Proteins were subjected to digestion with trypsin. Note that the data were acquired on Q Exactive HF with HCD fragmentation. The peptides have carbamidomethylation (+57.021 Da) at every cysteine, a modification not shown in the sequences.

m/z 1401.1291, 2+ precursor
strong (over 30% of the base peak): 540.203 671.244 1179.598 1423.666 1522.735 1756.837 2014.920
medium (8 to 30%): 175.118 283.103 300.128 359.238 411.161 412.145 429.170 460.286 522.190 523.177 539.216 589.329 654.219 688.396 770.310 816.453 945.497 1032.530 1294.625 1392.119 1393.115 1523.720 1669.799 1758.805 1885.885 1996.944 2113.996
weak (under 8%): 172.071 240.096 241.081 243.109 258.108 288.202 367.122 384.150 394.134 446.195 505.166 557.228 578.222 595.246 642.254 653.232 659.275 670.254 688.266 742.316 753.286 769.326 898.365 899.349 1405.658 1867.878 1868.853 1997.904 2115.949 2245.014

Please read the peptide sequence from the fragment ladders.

Since the precursor at m/z 1401.1291 has charge 2+, its neutral mass is 2800.244 Da.

y ions, from the C-terminus, starting at water plus a proton (19.018):
y1 175.118: +156.100 = R
y2 288.202: +113.084 = L/I
y3 359.238: +71.036 = A
y4 460.286: +101.048 = T
y5 589.329: +129.043 = E
y6 688.396: +99.067 = V
y7 816.453: +128.057 = Q
y8 945.497: +129.044 = E
y9 1032.530: +87.033 = S
y10 1179.598: +147.068 = F
y11 1294.625: +115.027 = D
y12 1423.666: +129.041 = E
y13 1522.735: +99.069 = V
y14 1669.799: +147.064 = F
y15 1756.837: +87.038 = S
y16 1885.885: +129.048 = E
y17 2014.920: +129.035 = E
y18 2113.996: +99.076 = V
From the last y ion up to MH+: 687.25 = residues not identified by this step

b series read N-terminus first; origin at a proton (1.007):
b2 258.108: +257.101 = maybe A + W, or C(+57.02) + P, or E + Q; order not shown
b4 429.170: +171.062 = maybe G + N; order not shown
b5 557.228: +128.058 = Q
b6 688.266: +131.038 = M

Sequence with mass gaps: {257.101}{171.062}QMVEESFVEDFSEQVETALR. Mass does not tell L from I, so L stands for either.

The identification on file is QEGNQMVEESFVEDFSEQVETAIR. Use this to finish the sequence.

QE accounts for the 257.101 gap (calc. 257.101).
GN accounts for the 171.062 gap (calc. 171.064).
Total: 2800.250 Da calculated, 2800.244 Da from the precursor.

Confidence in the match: 99%
Annotated peaks: 172.071: internal GN | 175.118: y1 | 240.096: b2-H2O | 241.081: b2-NH3 | 243.109: internal NQ | 258.108: b2 | 288.202: y2 | 300.128: internal GNQ | 359.238: y3 | 411.161: b4-H2O | 412.145: b4-NH3 | 429.170: b4 | 460.286: y4 | 539.216: b5-H2O | 540.203: b5-NH3 | 557.228: b5 | 589.329: y5 | 670.254: b6-H2O | 671.244: b6-NH3 | 688.266: b6 | 688.396: y6 | 769.326: b7-H2O | 770.310: b7-NH3 | 816.453: y7 | 898.365: b8-H2O | 899.349: b8-NH3 | 945.497: y8 | 1032.530: y9 | 1179.598: y10 | 1294.625: y11 | 1392.119: p-H2O++ | 1405.658: y12-H2O | 1423.666: y12 | 1522.735: y13 | 1669.799: y14 | 1756.837: y15 | 1867.878: y16-H2O | 1868.853: y16-NH3 | 1885.885: y16 | 1997.904: y17-NH3 | 2014.920: y17 | 2113.996: y18 | 2245.014: y19